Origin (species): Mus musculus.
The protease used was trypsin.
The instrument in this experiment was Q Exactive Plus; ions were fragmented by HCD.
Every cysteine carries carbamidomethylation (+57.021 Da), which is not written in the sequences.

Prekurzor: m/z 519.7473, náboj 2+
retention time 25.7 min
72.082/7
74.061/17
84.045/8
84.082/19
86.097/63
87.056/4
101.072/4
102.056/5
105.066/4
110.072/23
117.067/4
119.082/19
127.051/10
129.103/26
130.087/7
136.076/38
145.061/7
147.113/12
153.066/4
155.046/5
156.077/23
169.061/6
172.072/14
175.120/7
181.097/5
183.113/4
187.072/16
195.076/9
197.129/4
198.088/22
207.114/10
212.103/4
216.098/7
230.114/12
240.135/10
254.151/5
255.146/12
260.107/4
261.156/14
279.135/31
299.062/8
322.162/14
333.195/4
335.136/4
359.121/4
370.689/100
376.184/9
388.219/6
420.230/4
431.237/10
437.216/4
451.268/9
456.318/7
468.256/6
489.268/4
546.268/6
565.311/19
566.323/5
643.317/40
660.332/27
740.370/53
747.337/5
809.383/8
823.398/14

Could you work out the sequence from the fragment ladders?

In neutral form, the 2+ precursor at m/z 519.7473 has a mass of 1037.480 Da.

We read the y series from the C-terminus, starting from water plus a proton (19.018):
y1 147.113: +128.095 = K
y2 261.156: +114.043 = N
y3 376.184: +115.028 = D
y4 489.268: +113.084 = L/I
y6 660.332: +171.064 = a gap, perhaps G + N
y7 823.398: +163.066 = Y
From the final y ion to the full peptide (MH+): 215.09 = a gap, perhaps N + T, or Q + S

From the N-terminus, the b series, with one proton (1.007) as its origin:
b2 145.061: +144.054 = a gap, perhaps G + S
b3 216.098: +71.037 = A

What the steps support is [144.054]AY[171.064]LDNK; they leave the rest open. L = Leu or Ile.

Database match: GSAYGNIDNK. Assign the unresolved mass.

144.054 Da is GS, whose residues add up to 144.053.
171.064 Da is GN, whose residues add up to 171.064.
Calculated mass 1037.478 Da; observed 1037.480 Da.

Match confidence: confident
Assignments: immonium K-NH3 84.082, immonium L/I 86.097, immonium N 87.056, a(2) 117.067, b(2)-H2O 127.051, y(1)-H2O 129.103, y(1)-NH3 130.087, immonium Y 136.076, b(2) 145.061, y(1) 147.113, b(3)-H2O 198.088, b(3) 216.098, y(2) 261.156, internal YGN 335.136, y(3) 376.184, y(4) 489.268, y(6) 660.332, y(7) 823.398
Probable second peptide in the scan: EGIPPDQQR/2 at m/z 520.26, with y(1) 175.120, b(2) 187.072, y(3) 431.237, y(4) 546.268, y(5) 643.317, y(6) 740.370